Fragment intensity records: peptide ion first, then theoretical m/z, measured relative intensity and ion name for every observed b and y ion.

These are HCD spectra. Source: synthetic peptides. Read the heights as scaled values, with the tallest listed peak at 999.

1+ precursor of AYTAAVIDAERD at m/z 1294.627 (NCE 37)
235.11 = 151 [b2]
290.15 = 302 [y2]
336.16 = 309 [b3]
407.19 = 222 [b4]
478.23 = 354 [b5]
490.23 = 999 [y4]
577.30 = 167 [b6]
605.25 = 102 [y5]
718.34 = 48 [y6]
1161.59 = 80 [b11]

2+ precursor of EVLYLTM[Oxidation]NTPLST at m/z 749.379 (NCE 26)
120.07 = 132 [y1]
207.10 = 662 [y2]
229.12 = 587 [b2]
320.18 = 41 [y3]
342.20 = 532 [b3]
417.23 = 999 [y4]
505.27 = 290 [b4]
518.28 = 95 [y5]
618.35 = 243 [b5]
632.33 = 28 [y6]
719.40 = 118 [b6]
779.36 = 92 [y7]
866.43 = 74 [b7]
880.41 = 171 [y8]
980.48 = 103 [b8]
993.49 = 62 [y9]
1081.52 = 749 [b9]
1156.56 = 157 [y10]
1178.58 = 25 [b10]
1291.66 = 196 [b11]

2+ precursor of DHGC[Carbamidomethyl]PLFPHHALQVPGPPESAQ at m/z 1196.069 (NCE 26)
253.09 = 32 [b2]
470.15 = 119 [b4]
531.24 = 42 [y5]
628.29 = 211 [y6]
680.28 = 51 [b6]
685.32 = 50 [y7]
782.37 = 999 [y8]
827.35 = 154 [b7]
881.44 = 115 [y9]
882.43 = 54 [b16++]
924.40 = 15 [b8]
930.95 = 20 [b17++]
1009.49 = 24 [y10]
1044.00 = 61 [b19++]
1061.46 = 38 [b9]
1070.03 = 50 [y20++]
1087.52 = 24 [b20++]
1123.03 = 111 [b21++]
1138.56 = 60 [y21++]
1193.62 = 18 [y12]
1198.52 = 34 [b10]
1269.56 = 32 [b11]
1330.68 = 24 [y13]
1382.64 = 50 [b12]
1510.70 = 95 [b13]
1564.79 = 121 [y15]
1609.77 = 433 [b14]
1763.84 = 32 [b16]
1921.99 = 40 [y18]

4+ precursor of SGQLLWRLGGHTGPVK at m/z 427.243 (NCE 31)
145.06 = 434 [b2]
147.11 = 471 [y1]
246.18 = 44 [y2]
251.16 = 47 [y5++]
273.12 = 190 [b3]
319.68 = 58 [y6++]
343.23 = 150 [y3]
348.20 = 16 [y7++]
376.71 = 25 [y8++]
386.20 = 45 [b4]
400.26 = 248 [y4]
403.23 = 141 [y11+++]
440.92 = 240 [y12+++]
455.25 = 47 [b13+++]
478.62 = 144 [y13+++]
499.29 = 21 [b5]
501.30 = 315 [y5]
511.30 = 167 [y10++]
521.30 = 43 [y14+++]
604.34 = 999 [y11++]
638.36 = 30 [y6]
660.88 = 821 [y12++]
682.37 = 27 [b13++]
695.38 = 35 [y7]
717.42 = 412 [y13++]
752.40 = 68 [y8]
865.49 = 76 [y9]